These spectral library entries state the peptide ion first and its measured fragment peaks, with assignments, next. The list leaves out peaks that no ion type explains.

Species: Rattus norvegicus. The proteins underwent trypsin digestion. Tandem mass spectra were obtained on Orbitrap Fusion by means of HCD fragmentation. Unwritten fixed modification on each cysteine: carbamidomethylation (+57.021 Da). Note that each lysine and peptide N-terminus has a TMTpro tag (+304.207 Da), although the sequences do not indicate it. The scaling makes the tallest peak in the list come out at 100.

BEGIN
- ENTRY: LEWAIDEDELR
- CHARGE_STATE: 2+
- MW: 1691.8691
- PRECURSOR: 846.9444
           mass  norm. int. (%)             Ion
        158.093              26          y1-NH3
        159.092               9      immonium W
        175.119              91              y1
        215.139               6      int. EL-CO
        217.082               5      int. DE-CO
        227.067               4     int. DE-H2O
        229.119               4         int. ID
        243.134               5         int. EL
        245.077              20         int. DE
        258.124               8         int. WA
        271.177              15          y2-NH3
        288.204              91              y2
        305.215              29     cleaved tag
        356.109               4    int. EDE-H2O
        358.161               7        int. IDE
        360.104              11        int. DED
        369.157               6    int. EWA-H2O
        374.120               7        int. EDE
        387.167               9        int. EWA
        390.304              30              a1
        399.236              10          y3-H2O
        400.220               6          y3-NH3
        417.246              91              y3
        418.299              37              b1
        489.147               7       int. DEDE
        515.247               7          y4-NH3
        519.348               7              a2
        532.274              32              y4
        547.343              41              b2
        643.305               8          y5-H2O
        661.317             100              y5
        705.427               8              a3
        733.422              21              b3
        759.316               6          y6-NH3
        776.344              14              y6
        804.458              29              b4
        889.428               8              y7
        917.541               7              b5
        960.465              16              y8
       1032.570               6              b6
       1146.545              30              y9
       1257.577               5         y10-H2O
       1275.589              12             y10
END
ID confidence: 0.99

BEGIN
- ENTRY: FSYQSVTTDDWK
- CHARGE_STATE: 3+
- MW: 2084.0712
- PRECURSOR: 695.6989
           mass  norm. int. (%)             Ion
        136.076              81      immonium Y
        159.092              41      immonium W
        159.113              14      int. SV-CO
        175.108               9      int. TT-CO
        185.092              18     int. TT-H2O
        187.108               5         int. SV
        189.087               4      int. TD-CO
        199.072               6     int. TD-H2O
        201.124               7         int. VT
        203.103               9         int. TT
        217.082               8         int. TD
        270.145               5    int. SVT-H2O
        288.156               5        int. SVT
        292.130               5         int. YQ
        305.215              22     cleaved tag
        310.691               5        y2-NH3^2
        332.110               8        int. TDD
        424.289              10              a1
        433.158               5       int. TTDD
        451.321             100              y1
        452.284              45              b1
        511.321               7              a2
        521.306              30          b2-H2O
        539.316              98              b2
        637.401              41              y2
        674.385              22              a3
        684.369              15          b3-H2O
        702.380              61              b3
        752.428              16              y3
        802.443               9              a4
        830.438              39              b4
        867.455              12              y4
        889.476               8              a5
        899.460              45          b5-H2O
        917.471              27              b5
        968.503               6              y5
        998.529               4          b6-H2O
       1069.551               6              y6
END
ID confidence: 0.99

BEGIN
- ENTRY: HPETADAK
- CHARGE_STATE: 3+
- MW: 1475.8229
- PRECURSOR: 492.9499
           mass  norm. int. (%)             Ion
        221.641              41            b1^2
        270.167               3            b2^2
        305.215              22     cleaved tag
        310.140               7    int. PET-H2O
        328.151               5        int. PET
        334.688               9            b3^2
        376.207               2        b4-H2O^2
        385.212               2            b4^2
        414.279              45              a1
        442.274             100              b1
        451.321              17              y1
        522.358              14              y2
        637.385               9              y3
        708.422               4              y4
        809.468               5              y5
END
ID confidence: 0.99

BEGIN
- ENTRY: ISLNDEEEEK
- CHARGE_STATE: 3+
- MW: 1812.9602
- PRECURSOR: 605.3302
           mass  norm. int. (%)             Ion
        173.129               8      int. SL-CO
        201.124               7         int. SL
        217.082               8      int. DE-CO
        228.135               4         int. LN
        230.078              13         int. ND
        231.098               8      int. EE-CO
        241.082              27     int. EE-H2O
        245.077              15         int. DE
        259.093              10         int. EE
        281.680               7        y2-H2O^2
        305.215              48     cleaved tag
        390.304              31              a1
        418.299              79              b1
        451.321             100              y1
        487.321              20          b2-H2O
        505.332              64              b2
        562.353              12          y2-H2O
        580.364              35              y2
        590.421               8              a3
        600.406              11          b3-H2O
        618.416              34              b3
        691.396               7          y3-H2O
        709.407              18              y3
        732.460              20              b4
        838.448               7              y4
        847.486              31              b5
        976.530               5              b6
END
ID confidence: 0.99

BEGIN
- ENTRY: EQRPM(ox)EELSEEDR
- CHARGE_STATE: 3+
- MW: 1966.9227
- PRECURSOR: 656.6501
           mass  norm. int. (%)             Ion
        158.093              10          y1-NH3
        175.119             100              y1
        290.146              19              y2
        305.215              18     cleaved tag
        406.263              13              a1
        419.189               9              y3
        434.258              22              b1
        635.264               6              y5
        635.315              17       p-CH4SO^3
        701.392               5          b3-NH3
        748.348               9              y6
        877.388               5              y7
       1006.435               5              y8
       1186.524              20       y10-CH4SO
END
ID confidence: 0.99

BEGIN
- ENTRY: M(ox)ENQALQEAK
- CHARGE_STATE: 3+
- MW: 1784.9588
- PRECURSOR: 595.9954
           mass  norm. int. (%)             Ion
        305.215              48     cleaved tag
        381.228              11        y4-H2O^2
        451.321             100              y1
        452.251              70              b1
        522.358              68              y2
        581.294              32              b2
        631.338              13        b3-CH4SO
        633.390              13          y3-H2O
        651.401              52              y3
        695.336              28              b3
        759.397              25        b4-CH4SO
        762.432              17          y4-NH3
        779.463              17              y4
        823.394              29              b4
        830.435              23        b5-CH4SO
        894.433              25              b5
END
ID confidence: 0.99